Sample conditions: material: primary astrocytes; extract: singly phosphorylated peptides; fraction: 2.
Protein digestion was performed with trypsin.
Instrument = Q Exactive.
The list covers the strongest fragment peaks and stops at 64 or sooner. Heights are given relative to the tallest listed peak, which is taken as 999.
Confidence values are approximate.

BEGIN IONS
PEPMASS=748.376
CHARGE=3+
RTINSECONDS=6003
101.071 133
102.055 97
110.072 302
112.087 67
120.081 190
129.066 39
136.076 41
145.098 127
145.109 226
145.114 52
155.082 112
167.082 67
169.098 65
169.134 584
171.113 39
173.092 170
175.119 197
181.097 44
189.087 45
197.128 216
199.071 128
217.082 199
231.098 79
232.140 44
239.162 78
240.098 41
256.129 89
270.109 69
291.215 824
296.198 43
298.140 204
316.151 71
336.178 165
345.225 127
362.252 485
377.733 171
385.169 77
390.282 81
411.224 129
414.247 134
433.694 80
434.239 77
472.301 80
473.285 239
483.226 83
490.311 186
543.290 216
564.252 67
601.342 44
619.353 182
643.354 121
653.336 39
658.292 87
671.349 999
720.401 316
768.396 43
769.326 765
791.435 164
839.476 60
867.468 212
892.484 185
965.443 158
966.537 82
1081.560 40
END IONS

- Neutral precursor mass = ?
  Taking the proton mass 1.00728 off the m/z and then multiplying by 3 gives 2242.106 Da.

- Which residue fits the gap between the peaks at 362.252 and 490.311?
  The observed gap, 128.059, agrees with the residue mass of glutamine (Q), 128.059.

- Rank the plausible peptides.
  1. [iTRAQ4plex]-SLS[Phospho]EQPVVDTATATEQAK[iTRAQ4plex], very high

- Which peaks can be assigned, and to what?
  b5-H3PO4 671.35, y1 291.22, b5 769.33, internal PV-CO 169.13, y2 362.25, y5 720.40, y3-NH3 473.29, cleaved tag 145.11, b4-H3PO4 543.29, internal PV 197.13, b7-H3PO4 867.47, internal VDT-H2O 298.14, internal DT 217.08, y3 490.31, y7 892.48, y4 619.35, internal TA 173.09, y6 791.44, b7 965.44, b3-H3PO4 414.25, Q immonium 101.07, internal PVVD 411.22, internal DT-H2O 199.07, b2 345.23, internal TA-CO 145.10, internal TA-H2O 155.08, E immonium 102.06, b8-H3PO4 966.54, y3-H2O 472.30, internal TE 231.10, internal VDT 316.15, internal DT-CO 189.09, y4-H2O 601.34, b1 232.14, internal PVV 296.20, b6-H3PO4 768.40, b9-H3PO4 1081.56

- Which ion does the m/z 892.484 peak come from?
  You are looking at y7 at m/z 892.484, which corresponds to the last 7 residues (TATEQAK), charge 1+.

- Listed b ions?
  b1, b2, b5 and b7.